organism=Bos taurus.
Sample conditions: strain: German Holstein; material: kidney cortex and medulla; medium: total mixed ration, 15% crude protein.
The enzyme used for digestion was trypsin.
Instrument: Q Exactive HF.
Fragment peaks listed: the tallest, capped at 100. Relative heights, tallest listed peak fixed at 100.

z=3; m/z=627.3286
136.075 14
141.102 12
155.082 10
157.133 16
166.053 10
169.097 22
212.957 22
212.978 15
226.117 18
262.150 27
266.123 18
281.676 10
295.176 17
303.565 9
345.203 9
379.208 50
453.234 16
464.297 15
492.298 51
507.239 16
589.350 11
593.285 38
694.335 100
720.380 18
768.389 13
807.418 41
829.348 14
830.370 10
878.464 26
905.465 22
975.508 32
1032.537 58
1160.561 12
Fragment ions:
y6: 694.335
y10: 1032.537
b5: 492.298
b4: 379.208
y7: 807.418
y5: 593.285
y9: 975.508
y2: 262.150
y8: 878.464
b9: 905.465
internal PA: 169.097
b7: 720.380
b3: 266.123
internal GPA: 226.117
b6^2: 295.176
b9^2: 453.234
a5: 464.297
internal PA-CO: 141.102
b6: 589.350
internal GP: 155.082
Call: AGHIIPMQGPALTTTESR 99%
Precursor mass error: +1.0 ppm | Bond coverage: 12 of 17 | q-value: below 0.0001 | Taxon: Bos taurus | Neutral mass: 1878.964 Da | Stretches of unproven order: A1-H3, T14-E16, S17-R18